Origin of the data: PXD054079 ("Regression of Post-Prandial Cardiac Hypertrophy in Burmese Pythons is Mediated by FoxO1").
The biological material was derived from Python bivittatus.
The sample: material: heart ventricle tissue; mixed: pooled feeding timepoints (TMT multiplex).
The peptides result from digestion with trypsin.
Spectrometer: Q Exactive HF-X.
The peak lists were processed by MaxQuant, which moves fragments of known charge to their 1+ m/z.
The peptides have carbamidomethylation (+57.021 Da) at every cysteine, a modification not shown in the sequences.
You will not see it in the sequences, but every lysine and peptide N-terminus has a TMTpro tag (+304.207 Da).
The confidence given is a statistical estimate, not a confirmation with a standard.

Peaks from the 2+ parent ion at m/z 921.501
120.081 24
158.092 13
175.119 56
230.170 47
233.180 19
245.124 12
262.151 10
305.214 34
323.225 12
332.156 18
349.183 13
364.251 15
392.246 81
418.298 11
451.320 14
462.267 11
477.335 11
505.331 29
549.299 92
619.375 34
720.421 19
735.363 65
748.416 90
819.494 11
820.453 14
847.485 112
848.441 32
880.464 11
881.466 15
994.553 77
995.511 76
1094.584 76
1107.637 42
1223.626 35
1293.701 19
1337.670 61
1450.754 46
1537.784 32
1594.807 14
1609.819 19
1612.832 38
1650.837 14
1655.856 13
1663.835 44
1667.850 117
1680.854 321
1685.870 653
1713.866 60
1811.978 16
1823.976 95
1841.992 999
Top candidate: SLNEVFIGESLSSR
Probability: 99%
Mods: only the fixed ones | Molecular formula: C74[13C]7H133N19[15N]2O27 | Share of listed intensity explained: 58% | Bond coverage: 12 of 13 | Taxon: Python bivittatus | Order not fixed by the main ion series: G8-E9
Peak labels: {"175.119": "y1", "262.151": "y2", "349.183": "y3", "462.267": "y4", "549.299": "y5", "735.363": "y7", "848.441": "y8", "995.511": "y9", "1094.584": "y10", "1223.626": "y11", "1337.670": "y12", "1450.754": "y13", "392.246": "b1", "505.331": "b2", "619.375": "b3", "748.416": "b4", "847.485": "b5", "994.553": "b6", "1107.637": "b7", "1293.701": "b9", "158.092": "y1-NH3", "245.124": "y2-NH3", "332.156": "y3-NH3", "364.251": "a1", "477.335": "a2", "720.421": "a4", "819.494": "a5", "1841.992": "precursor", "120.081": "Imm-F", "305.214": "tag ion"}